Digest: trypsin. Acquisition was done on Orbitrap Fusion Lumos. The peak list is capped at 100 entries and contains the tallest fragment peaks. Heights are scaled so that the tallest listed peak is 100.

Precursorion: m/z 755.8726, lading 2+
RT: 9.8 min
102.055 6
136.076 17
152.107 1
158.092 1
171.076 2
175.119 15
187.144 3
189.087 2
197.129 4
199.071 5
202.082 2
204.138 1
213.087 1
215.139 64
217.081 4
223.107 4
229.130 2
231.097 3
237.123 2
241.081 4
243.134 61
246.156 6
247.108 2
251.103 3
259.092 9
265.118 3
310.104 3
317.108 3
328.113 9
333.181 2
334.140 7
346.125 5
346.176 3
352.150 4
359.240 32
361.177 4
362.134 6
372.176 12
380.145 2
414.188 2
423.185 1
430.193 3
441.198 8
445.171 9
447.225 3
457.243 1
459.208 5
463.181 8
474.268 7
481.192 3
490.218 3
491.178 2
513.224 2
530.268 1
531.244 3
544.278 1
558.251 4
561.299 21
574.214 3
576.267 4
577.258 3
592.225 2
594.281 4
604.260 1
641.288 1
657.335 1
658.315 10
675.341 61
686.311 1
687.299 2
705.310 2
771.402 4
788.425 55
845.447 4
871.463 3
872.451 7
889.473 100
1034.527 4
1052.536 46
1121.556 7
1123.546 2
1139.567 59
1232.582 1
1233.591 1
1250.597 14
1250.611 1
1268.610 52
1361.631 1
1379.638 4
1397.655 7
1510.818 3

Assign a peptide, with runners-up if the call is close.
LEESYTLNSDLAR
Certainty: 99%

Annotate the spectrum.
ion	m/z
y1 +R	175.119
y2 +A	246.156
y3 +L	359.240
y4 +D	474.268
y5 +S	561.299
y6 +N	675.341
y7 +L	788.425
y8 +T	889.473
y9 +Y	1052.536
y10 +S	1139.567
y11 +E	1268.610
y12 +E	1397.655
b2 +LE	243.134
b3 +E	372.176
b4 +S	459.208
y1-NH3	158.092
y2-NH3	229.130
y4-NH3	457.243
y5-NH3	544.278
y6-H2O	657.335
y6-NH3	658.315
y7-NH3	771.402
y8-H2O	871.463
y8-NH3	872.451
y9-H2O	1034.527
y10-H2O	1121.556
y11-H2O	1250.597
y12-H2O	1379.638
b4-H2O	441.198
b5-H2O	604.260
b6-H2O	705.310
a2	215.139
int. ES-CO	189.087
int. ES-H2O	199.071
int. NS	202.082
int. ES	217.081
int. SY-CO	223.107
int. EE-CO	231.097
int. YT-CO	237.123
int. EE-H2O	241.081
int. YT-H2O	247.108
int. SY	251.103
int. EE	259.092
int. YT	265.118
int. NSD	317.108
int. EES-H2O	328.113
int. SYT-H2O	334.140
int. EES	346.125
int. SYT	352.150
int. ESY-H2O	362.134
int. ESY	380.145
int. LNSD	430.193
int. ESYT	481.192
imm E	102.055
imm Y	136.076

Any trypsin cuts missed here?
Missed sites: 0.

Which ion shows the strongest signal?
The identity of the m/z 889.473 peak is y8: the last 8 residues (TLNSDLAR), charge 1+.

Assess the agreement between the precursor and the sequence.
Theoretical m/z = 755.8728, thus error = -0.3 ppm.